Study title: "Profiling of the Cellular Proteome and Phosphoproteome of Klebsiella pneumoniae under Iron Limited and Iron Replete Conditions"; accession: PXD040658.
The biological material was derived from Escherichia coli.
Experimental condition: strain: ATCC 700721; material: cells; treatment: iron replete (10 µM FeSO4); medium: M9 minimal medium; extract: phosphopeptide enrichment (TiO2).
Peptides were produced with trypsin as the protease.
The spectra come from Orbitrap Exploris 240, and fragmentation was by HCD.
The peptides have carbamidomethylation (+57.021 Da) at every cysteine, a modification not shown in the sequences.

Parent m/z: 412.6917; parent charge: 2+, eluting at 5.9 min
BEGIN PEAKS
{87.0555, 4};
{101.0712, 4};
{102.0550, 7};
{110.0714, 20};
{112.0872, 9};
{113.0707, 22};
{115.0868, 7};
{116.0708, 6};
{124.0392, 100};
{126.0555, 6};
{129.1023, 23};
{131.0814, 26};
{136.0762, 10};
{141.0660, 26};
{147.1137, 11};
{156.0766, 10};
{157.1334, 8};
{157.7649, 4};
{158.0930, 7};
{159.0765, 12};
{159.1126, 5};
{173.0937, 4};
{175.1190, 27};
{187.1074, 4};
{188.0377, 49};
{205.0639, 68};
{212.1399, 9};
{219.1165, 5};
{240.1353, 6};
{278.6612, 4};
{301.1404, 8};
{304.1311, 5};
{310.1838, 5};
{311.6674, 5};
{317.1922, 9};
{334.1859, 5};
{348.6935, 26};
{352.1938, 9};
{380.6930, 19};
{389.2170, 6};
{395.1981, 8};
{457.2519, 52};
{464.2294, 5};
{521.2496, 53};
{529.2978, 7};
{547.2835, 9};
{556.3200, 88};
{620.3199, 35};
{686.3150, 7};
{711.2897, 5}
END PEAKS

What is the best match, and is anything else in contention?
GM[Oxidation]VGM[Oxidation]AAR, firm, 99%

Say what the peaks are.
* 112.0872 = imm R-NH3
* 141.0660 = b2-CH4SO+
* 158.0930 = y1-NH3+
* 175.1190 = y1+
* 205.0639 = b2+
* 240.1353 = b3-CH4SO+
* 304.1311 = b3+
* 317.1922 = y3+
* 380.6930 = parent-CH4SO++
* 457.2519 = y5-CH4SO+
* 464.2294 = y4+
* 521.2496 = y5+
* 556.3200 = y6-CH4SO+
* 620.3199 = y6+

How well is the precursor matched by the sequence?
The mass error is +1.0 ppm, as the calculated m/z is 412.6913.

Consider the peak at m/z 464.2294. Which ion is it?
That peak, m/z 464.2294, is y4+: the last 4 residues (MAAR), charge 1+.